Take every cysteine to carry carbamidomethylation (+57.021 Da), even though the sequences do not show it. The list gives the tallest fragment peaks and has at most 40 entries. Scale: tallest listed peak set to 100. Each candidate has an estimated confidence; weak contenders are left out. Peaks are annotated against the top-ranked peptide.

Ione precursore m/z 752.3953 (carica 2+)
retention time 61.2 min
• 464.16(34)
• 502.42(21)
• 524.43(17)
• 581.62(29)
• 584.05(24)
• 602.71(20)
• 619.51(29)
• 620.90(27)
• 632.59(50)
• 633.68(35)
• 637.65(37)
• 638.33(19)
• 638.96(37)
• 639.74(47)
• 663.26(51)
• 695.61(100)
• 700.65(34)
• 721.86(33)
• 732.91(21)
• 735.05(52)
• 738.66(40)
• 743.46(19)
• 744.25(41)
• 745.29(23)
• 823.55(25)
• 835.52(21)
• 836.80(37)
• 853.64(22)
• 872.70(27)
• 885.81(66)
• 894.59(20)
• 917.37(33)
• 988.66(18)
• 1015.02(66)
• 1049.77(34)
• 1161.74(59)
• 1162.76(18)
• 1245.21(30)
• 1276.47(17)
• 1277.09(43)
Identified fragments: y4 = 502.42, y9++ = 581.62, b5 = 619.51, y10++ = 638.96, y5 = 639.74, y11++ = 695.61, y6 = 738.66, p-H2O++ = 743.46, y7 = 885.81, y8 = 1015.02, y9 = 1161.74, y9 M+1 = 1162.76, y10 = 1277.09
First choice: NLDFEFVHIELK
Confidence in the match: 99%
PTMs: none
Chemical formula: C71H106N16O20
Precursor error: -0.6 ppm
Cleavages seen: 8 of 11
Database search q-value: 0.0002
Protein: Glutathione S-transferase F7 (GSTF7, Q9SRY5)
Residues: 26-37
Taxon: Arabidopsis thaliana
Neutral mass: 1502.776 Da
Order not fixed by the main ion series: I9-K12

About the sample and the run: Origin (species): Arabidopsis thaliana. Sample conditions: material: plasma membrane fraction, GFP-trap co-immunoprecipitate. Proteolysis: trypsin. MS/MS on LTQ Orbitrap Elite, fragmentation by CID. Fragment m/z values are accurate only to about 0.5.